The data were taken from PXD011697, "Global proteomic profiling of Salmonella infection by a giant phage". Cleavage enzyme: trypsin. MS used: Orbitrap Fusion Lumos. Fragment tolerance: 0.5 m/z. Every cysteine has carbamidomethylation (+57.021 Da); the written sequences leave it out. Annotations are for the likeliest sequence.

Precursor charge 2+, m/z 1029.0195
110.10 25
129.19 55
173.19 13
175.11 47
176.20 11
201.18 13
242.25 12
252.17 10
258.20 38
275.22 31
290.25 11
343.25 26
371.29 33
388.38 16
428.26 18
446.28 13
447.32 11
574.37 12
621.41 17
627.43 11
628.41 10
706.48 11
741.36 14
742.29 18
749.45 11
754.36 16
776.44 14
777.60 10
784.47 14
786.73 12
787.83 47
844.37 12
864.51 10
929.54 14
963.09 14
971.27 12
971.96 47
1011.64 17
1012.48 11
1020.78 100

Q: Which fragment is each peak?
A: 275.22 is y2 +KK, 388.38 is y3 +I, 574.37 is y5 +GE, 776.44 is y7 +AM, 787.83 is y14++, 201.18 is b2 +SI, 258.20 is b3 +G, 371.29 is b4 +L, 621.41 is b6 +IH, 749.45 is b7 +Q, 864.51 is b8 +D, 129.19 is y1-H2O, 173.19 is a2, 343.25 is a4, 110.10 is immonium H

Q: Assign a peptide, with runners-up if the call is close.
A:
- SIGLIHQDNSTDAMGEIKK, near certain

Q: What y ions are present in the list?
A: y2, y3, y5, y7 and y14.

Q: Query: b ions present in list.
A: b2, b3, b4, b6, b7 and b8.

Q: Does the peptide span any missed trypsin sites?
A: The number of missed sites is 1: after K18.

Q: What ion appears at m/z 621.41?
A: Assignment for m/z 621.41: b6, i.e. the first 6 residues (SIGLIH), charge 1+.